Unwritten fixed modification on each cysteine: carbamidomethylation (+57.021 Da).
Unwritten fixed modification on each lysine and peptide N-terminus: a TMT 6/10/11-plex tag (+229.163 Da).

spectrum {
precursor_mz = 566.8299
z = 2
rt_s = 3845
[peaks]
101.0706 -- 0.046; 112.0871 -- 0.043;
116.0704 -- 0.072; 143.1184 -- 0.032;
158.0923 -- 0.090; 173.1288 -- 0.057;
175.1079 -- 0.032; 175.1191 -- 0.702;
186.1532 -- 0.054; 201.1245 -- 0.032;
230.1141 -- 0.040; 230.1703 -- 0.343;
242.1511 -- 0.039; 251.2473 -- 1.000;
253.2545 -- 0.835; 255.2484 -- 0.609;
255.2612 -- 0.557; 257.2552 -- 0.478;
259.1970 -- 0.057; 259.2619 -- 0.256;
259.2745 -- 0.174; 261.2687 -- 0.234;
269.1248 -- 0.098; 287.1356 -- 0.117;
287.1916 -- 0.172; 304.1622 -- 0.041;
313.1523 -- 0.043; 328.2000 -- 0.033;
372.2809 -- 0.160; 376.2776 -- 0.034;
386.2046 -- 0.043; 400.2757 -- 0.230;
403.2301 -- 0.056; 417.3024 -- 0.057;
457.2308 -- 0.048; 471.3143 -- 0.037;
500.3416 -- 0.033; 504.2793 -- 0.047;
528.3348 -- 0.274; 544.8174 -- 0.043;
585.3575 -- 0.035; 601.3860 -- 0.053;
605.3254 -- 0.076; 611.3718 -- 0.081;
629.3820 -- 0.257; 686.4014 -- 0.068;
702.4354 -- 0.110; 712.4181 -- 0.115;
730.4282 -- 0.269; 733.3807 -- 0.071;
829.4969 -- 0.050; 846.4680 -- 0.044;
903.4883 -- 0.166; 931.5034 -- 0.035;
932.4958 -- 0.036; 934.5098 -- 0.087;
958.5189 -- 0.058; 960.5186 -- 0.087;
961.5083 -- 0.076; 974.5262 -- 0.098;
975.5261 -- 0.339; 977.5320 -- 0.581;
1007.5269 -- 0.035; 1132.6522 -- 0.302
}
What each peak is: 175.1191 y1 +R, 304.1622 y2 +E, 403.2301 y3 +V, 504.2793 y4 +T, 605.3254 y5 +T, 733.3807 y6 +Q, 846.4680 y7 +I, 287.1916 b1 +G, 400.2757 b2 +I, 528.3348 b3 +Q, 629.3820 b4 +T, 730.4282 b5 +T, 829.4969 b6 +V, 158.0923 y1-NH3, 287.1356 y2-NH3, 386.2046 y3-NH3, 611.3718 b4-H2O, 712.4181 b5-H2O, 259.1970 a1, 372.2809 a2, 500.3416 a3, 601.3860 a4, 702.4354 a5, 1132.6522 precursor, 101.0706 imm Q, 112.0871 imm R-NH3, 230.1703 whole tag
Peptide call: GIQTTVER
P(correct): 99%
Runners-up: none in contention
PTMs: only the fixed ones; Chemical formula: C45[13C]4H86N13[15N]O16; Calculated mass: 1131.6451 Da; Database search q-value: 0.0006; Protein: Uncharacterized protein (MGAL_10B026093, A0A8B6EVB2); Protein positions: 41-48; Taxon: Mytilus galloprovincialis; Residues whose order the peaks leave open: none

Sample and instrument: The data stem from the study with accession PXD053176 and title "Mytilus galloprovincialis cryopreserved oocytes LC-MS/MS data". The analysed material came from Mytilus galloprovincialis. Recorded for this sample: material: oocytes; multiplexed conditions: seawater control, DMSO 1.5 M, ethylene glycol 1.5 M, each cryoprotectant with flash freezing or monitored slow freezing; fraction: 2. The digesting enzyme was trypsin. Note that the instrument was LTQ Orbitrap Elite.